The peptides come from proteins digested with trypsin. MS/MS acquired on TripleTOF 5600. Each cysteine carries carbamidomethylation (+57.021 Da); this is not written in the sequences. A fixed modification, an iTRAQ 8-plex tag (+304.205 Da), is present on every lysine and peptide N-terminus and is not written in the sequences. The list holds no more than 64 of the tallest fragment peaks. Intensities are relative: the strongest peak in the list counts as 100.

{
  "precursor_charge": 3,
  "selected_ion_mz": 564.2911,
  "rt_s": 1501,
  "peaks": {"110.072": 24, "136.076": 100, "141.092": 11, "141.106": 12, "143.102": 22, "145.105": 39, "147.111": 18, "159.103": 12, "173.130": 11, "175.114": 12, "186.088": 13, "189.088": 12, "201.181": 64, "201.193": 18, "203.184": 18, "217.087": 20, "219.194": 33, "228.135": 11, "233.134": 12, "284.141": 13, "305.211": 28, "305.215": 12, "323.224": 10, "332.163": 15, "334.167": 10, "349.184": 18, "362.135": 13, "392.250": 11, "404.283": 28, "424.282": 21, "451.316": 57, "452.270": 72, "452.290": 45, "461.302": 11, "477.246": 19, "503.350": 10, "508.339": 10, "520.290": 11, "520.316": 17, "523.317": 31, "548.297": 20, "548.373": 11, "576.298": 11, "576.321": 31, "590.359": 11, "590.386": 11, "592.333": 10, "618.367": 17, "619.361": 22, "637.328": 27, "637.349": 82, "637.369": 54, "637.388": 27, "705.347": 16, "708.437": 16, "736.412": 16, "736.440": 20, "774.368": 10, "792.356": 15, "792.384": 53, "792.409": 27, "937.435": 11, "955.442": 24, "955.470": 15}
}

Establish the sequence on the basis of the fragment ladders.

Given a precursor m/z of 564.2911 and a charge of 3+, the neutral mass equals 1689.851 Da.

Reading from the C-terminal end, the y series starts at water plus a proton (19.018):
y? 349.184: +330.166 = a gap (residues unknown)
y? 477.246: +128.062 = Q
y? 576.321: +99.075 = V
y? 705.347: +129.026 = E
y? 792.384: +87.037 = S
y? 955.442: +163.058 = Y
From: last y ion; to: whole peptide (MH+); difference: 735.42 = a gap (residues unknown)

From the N-terminus, the b series, with one proton (1.007) as its origin:
b1 452.290: +451.283 = F with the terminal +304.21
b2 523.317: +71.027 = A
b3 637.369: +114.052 = N
b4 736.440: +99.071 = V

The steps fix FANVYSEVQ[330.166 Da], where a mass stands for residues that they leave open.

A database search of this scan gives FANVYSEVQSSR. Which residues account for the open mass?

330.166 = SSR (calculated 330.165)
Whole peptide: calculated 1689.863 Da, measured 1689.851.

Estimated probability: 99%
Peaks accounted for: 136.076 (immonium Y) | 305.215 (cleaved tag) | 332.163 (y3-NH3) | 349.184 (y3) | 424.282 (a1) | 452.290 (b1) | 477.246 (y4) | 523.317 (b2) | 576.321 (y5) | 619.361 (b3-H2O) | 637.369 (b3) | 705.347 (y6) | 708.437 (a4) | 736.440 (b4) | 774.368 (y7-H2O) | 792.384 (y7) | 937.435 (y8-H2O) | 955.442 (y8)